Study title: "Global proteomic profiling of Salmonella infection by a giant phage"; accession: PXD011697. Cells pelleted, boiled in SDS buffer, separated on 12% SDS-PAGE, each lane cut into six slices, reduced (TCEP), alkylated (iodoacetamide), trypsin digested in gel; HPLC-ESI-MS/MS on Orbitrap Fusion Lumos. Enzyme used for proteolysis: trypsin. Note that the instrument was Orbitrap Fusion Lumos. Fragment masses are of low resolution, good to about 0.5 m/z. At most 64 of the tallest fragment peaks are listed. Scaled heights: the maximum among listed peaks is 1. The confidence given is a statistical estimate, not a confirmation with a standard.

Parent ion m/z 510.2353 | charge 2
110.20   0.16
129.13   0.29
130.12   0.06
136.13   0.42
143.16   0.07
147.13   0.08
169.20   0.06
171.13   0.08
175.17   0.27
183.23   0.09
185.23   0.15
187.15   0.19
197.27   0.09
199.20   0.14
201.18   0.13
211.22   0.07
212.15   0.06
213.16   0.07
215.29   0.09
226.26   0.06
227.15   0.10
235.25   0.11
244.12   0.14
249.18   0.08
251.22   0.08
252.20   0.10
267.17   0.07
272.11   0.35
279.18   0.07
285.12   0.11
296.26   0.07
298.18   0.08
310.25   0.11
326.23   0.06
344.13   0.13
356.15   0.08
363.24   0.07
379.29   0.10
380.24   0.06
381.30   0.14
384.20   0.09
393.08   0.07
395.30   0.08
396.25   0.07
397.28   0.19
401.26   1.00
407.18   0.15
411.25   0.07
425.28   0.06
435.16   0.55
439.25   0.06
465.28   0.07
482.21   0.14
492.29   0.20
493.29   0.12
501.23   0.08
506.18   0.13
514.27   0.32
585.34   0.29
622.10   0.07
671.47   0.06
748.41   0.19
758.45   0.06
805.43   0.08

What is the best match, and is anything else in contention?
(-17.03)-QC(+57.02)YALPER [0.99]

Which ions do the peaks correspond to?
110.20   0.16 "n/a"
129.13   0.29 "n/a"
130.12   0.06 "n/a"
136.13   0.42 "imm Y"
143.16   0.07 "n/a"
147.13   0.08 "n/a"
169.20   0.06 "n/a"
171.13   0.08 "n/a"
175.17   0.27 "y1"
183.23   0.09 "n/a"
185.23   0.15 "n/a"
187.15   0.19 "n/a"
197.27   0.09 "n/a"
199.20   0.14 "n/a"
201.18   0.13 "n/a"
211.22   0.07 "n/a"
212.15   0.06 "n/a"
213.16   0.07 "n/a"
215.29   0.09 "n/a"
226.26   0.06 "n/a"
227.15   0.10 "n/a"
235.25   0.11 "n/a"
244.12   0.14 "a2"
249.18   0.08 "n/a"
251.22   0.08 "n/a"
252.20   0.10 "n/a"
267.17   0.07 "n/a"
272.11   0.35 "b2"
279.18   0.07 "n/a"
285.12   0.11 "n/a"
296.26   0.07 "n/a"
298.18   0.08 "n/a"
310.25   0.11 "n/a"
326.23   0.06 "n/a"
344.13   0.13 "n/a"
356.15   0.08 "n/a"
363.24   0.07 "n/a"
379.29   0.10 "n/a"
380.24   0.06 "n/a"
381.30   0.14 "n/a"
384.20   0.09 "y3-NH3"
393.08   0.07 "n/a"
395.30   0.08 "n/a"
396.25   0.07 "n/a"
397.28   0.19 "n/a"
401.26   1.00 "y3"
407.18   0.15 "a3"
411.25   0.07 "n/a"
425.28   0.06 "n/a"
435.16   0.55 "b3"
439.25   0.06 "n/a"
465.28   0.07 "n/a"
482.21   0.14 "n/a"
492.29   0.20 "n/a"
493.29   0.12 "n/a"
501.23   0.08 "precursor-H2O²⁺"
506.18   0.13 "b4"
514.27   0.32 "y4"
585.34   0.29 "y5"
622.10   0.07 "n/a"
671.47   0.06 "n/a"
748.41   0.19 "y6"
758.45   0.06 "n/a"
805.43   0.08 "n/a"

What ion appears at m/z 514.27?
The ion y4 gives the peak at m/z 514.27; it corresponds to the last 4 residues (LPER), charge 1+.

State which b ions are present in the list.
b2, b3 and b4.

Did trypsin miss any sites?
No.